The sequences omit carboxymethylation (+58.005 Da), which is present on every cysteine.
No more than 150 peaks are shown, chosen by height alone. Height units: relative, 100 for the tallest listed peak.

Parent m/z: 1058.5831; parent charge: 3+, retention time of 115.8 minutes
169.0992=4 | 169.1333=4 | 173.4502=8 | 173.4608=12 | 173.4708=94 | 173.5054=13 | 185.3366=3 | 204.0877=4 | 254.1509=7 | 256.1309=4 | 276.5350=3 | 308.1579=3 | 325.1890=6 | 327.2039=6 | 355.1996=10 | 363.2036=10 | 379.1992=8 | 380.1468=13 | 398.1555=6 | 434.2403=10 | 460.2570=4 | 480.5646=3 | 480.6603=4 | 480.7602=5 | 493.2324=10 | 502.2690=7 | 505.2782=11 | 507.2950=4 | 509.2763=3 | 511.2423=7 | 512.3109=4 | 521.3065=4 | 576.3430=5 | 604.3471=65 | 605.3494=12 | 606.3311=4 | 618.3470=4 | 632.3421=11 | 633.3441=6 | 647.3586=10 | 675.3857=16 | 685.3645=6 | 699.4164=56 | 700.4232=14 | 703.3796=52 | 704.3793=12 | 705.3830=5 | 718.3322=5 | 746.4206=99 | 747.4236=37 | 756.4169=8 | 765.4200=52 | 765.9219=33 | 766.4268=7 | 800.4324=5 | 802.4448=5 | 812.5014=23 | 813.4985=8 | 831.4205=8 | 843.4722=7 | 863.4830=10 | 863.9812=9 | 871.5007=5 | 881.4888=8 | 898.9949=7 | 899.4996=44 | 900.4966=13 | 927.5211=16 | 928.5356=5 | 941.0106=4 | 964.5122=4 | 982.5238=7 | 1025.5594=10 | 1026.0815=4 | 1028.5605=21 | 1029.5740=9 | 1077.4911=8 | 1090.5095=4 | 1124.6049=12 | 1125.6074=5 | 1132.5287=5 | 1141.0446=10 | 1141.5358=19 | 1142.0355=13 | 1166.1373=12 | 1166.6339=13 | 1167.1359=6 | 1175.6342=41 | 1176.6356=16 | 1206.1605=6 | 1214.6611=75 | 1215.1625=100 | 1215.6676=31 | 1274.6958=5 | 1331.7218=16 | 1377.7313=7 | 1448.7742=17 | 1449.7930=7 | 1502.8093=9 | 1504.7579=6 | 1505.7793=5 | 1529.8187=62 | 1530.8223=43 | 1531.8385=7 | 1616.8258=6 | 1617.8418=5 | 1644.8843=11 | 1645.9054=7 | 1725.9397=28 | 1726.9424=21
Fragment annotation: {"699.4164": "y6", "812.5014": "y7 +I", "927.5211": "y8 +D", "1028.5605": "y9 +T", "1175.6342": "y10 +F", "1274.6958": "y11 +V", "1331.7218": "y12 +G", "1529.8187": "y14 +PT", "765.4200": "y14^2+", "1725.9397": "y16 +PV", "863.4830": "y16^2+", "898.9949": "y17^2+ +A", "1025.5594": "y20^2+ +PGV", "1166.1373": "y23^2+ +PPS", "1214.6611": "y24^2+ +P", "434.2403": "b5", "505.2782": "b6 +A", "647.3586": "b8 +AA", "746.4206": "b9 +V", "843.4722": "b10 +P", "1124.6049": "b13 +PPS", "1377.7313": "b16 +PGV", "1448.7742": "b17 +A", "1644.8843": "b19 +PV", "756.4169": "y14-H2O^2+", "1206.1605": "y24-NH3^2+", "254.1509": "int PGV", "363.2036": "int APPP", "521.3065": "int PGVAPV", "700.4232": "y6 iso1", "747.4236": "b9 iso1", "765.9219": "y14^2+ iso1", "766.4268": "y14^2+ iso2", "813.4985": "y7 iso1", "863.9812": "y16^2+ iso1", "1125.6074": "b13 iso1", "1166.6339": "y23^2+ iso1", "1167.1359": "y23^2+ iso2", "1176.6356": "y10 iso1", "1215.1625": "y24^2+ iso1", "1215.6676": "y24^2+ iso2", "1530.8223": "y14 iso1", "1531.8385": "y14 iso2", "1726.9424": "y16 iso1"}
Sequence: AAPPPAAAVPPPSPGVAPVPTGVFTDIPISNIR
Chance of being right: 0.99
Molecular formula: C147H233N37O41
Calculated mass: 3172.7285 Da
Bond coverage: 16 of 32
From protein: Acetyltransferase component of pyruvate dehydrogenase complex (DLAT, A0A5G2R3I6)
Location: 417-449
Taxon: Sus scrofa

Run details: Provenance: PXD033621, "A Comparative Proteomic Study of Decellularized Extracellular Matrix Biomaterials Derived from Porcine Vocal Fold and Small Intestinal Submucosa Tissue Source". Taxon: Sus scrofa. Protease for the digest: trypsin. Spectra were acquired on Orbitrap Fusion.